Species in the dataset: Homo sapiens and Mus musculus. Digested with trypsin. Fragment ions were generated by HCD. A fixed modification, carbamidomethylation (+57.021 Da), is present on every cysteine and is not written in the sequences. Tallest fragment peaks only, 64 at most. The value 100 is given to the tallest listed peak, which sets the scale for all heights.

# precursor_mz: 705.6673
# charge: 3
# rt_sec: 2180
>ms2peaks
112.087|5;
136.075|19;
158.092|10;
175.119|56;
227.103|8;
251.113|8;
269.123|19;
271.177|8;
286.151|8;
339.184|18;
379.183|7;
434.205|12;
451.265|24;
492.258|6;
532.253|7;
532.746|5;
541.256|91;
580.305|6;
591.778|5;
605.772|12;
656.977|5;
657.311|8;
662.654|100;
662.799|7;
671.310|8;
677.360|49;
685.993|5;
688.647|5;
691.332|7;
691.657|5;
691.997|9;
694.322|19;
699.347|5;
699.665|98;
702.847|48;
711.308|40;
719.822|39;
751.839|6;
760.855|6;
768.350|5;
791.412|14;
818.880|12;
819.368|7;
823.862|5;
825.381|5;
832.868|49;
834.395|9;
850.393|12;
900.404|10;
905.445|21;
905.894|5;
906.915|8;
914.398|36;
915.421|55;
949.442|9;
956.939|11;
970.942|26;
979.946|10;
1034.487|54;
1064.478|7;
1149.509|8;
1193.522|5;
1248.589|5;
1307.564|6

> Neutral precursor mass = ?
The value is 2113.980 Da, the product of (m/z − 1.00728) and 3.

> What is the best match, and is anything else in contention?
ERYFDRVDENNPEYLR
How sure: high
Other possibilities: none

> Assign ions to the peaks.
112.087 imm. R-NH3, 136.075 imm. Y, 158.092 y1-NH3, 175.119 y1, 227.103 int PE, 269.123 b2-NH3, 271.177 y2-NH3, 286.151 b2, 339.184 y5^2, 434.205 b6^2, 451.265 y3, 532.253 b8-H2O^2, 532.746 b8-NH3^2, 541.256 b8^2, 580.305 y4, 605.772 b9^2, 662.654 y15^3, 662.799 b10^2, 677.360 y5, 699.665 p-H2O^3, 702.847 y11^2, 711.308 b5, 719.822 b11^2, 751.839 y12-NH3^2, 768.350 b12^2, 823.862 b13-H2O^2, 825.381 y13-NH3^2, 832.868 b13^2, 905.445 y7, 905.894 b14-NH3^2, 906.915 y14-NH3^2, 914.398 b14^2, 915.421 y14^2, 949.442 b7-NH3, 970.942 b15^2, 1034.487 y8, 1064.478 b8-NH3, 1149.509 y9, 1193.522 b9-NH3, 1248.589 y10, 1307.564 b10-NH3